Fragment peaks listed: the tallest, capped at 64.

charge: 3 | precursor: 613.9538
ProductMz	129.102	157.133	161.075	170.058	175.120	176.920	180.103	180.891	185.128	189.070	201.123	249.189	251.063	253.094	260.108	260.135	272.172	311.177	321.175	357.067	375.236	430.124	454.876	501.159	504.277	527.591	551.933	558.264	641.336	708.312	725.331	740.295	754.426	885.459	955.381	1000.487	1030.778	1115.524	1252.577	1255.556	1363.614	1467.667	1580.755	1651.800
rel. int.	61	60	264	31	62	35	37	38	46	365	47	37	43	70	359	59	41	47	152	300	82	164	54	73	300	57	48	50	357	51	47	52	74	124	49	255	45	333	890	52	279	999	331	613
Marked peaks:
y1	175.120
y3	375.236
y4	504.277
y5	641.336
y5^2	321.175
y6	754.426
y7	885.459
y8	1000.487
y9	1115.524
y9^2	558.264
y10	1252.577
y12	1467.667
y13	1580.755
y13^3	527.591
y14	1651.800
b2	189.070
b3	260.108
b7	725.331
b9	955.381
y11-NH3	1363.614
b7-NH3	708.312
a2	161.075
int. AL-CO	157.133
int. AL	185.128
int. LS	201.123
int. HD	253.094
Proposed peptides:
1) GMALSQHDDMLHESLR (99%)
Formula: C75H122N24O26S2; Precursor mass error: -0.4 ppm; Share of listed intensity explained: 84%; Cleavages seen: 12 of 15; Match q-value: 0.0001

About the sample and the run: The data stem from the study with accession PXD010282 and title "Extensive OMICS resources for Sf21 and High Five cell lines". Species in the dataset: Spodoptera frugiperda and Trichoplusia ni. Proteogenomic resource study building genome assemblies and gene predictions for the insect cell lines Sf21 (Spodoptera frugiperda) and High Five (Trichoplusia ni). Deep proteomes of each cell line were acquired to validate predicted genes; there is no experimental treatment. Experimental condition: strain: High Five; material: cells; extract: tryptic peptides, high pH reversed-phase prefractionated; method: MaxQuant Andromeda peak list, HCD FTMS. The digest was prepared with trypsin. Fragments with a clear isotope pattern were recalculated as singly charged ions.